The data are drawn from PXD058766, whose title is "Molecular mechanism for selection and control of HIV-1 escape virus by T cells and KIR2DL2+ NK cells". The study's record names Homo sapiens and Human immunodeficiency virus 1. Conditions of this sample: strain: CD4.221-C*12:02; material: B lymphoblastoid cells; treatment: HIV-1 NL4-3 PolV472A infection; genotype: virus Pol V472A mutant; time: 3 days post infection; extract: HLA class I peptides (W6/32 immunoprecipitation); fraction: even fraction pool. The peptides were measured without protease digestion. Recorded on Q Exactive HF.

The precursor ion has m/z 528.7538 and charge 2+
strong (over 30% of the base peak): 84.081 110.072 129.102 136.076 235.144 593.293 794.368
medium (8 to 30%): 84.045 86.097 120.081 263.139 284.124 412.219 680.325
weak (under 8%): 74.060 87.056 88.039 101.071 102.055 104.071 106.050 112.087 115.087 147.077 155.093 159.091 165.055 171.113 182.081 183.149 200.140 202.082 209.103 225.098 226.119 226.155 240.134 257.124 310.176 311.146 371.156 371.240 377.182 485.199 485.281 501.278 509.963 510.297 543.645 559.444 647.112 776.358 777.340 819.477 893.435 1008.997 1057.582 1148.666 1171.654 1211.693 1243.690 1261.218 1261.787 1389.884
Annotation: y1 (182.081), y2 (310.176), y5 (593.293), y6 (680.325), y7 (794.368), y8 (893.435), b2 (263.139), b3 (377.182), y7-H2O (776.358), y7-NH3 (777.340), a2 (235.144), internal NS (202.082), internal PGE (284.124), internal SPGE (371.156), internal PGEK (412.219), Imm-E-H2O (84.045), Imm-K-NH3 (84.081), Imm-N (87.056), Imm-E (102.055), Imm-Y (136.076)
Possible peptides:
  YVNSPGEKY (99%)
Chemical formula: C48H69N11O16; Theoretical neutral mass: 1055.4924 Da; Mass error: +0.6 ppm; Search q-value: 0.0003; Neutral mass: 1055.493 Da; Residues the ladder does not order: P5-E7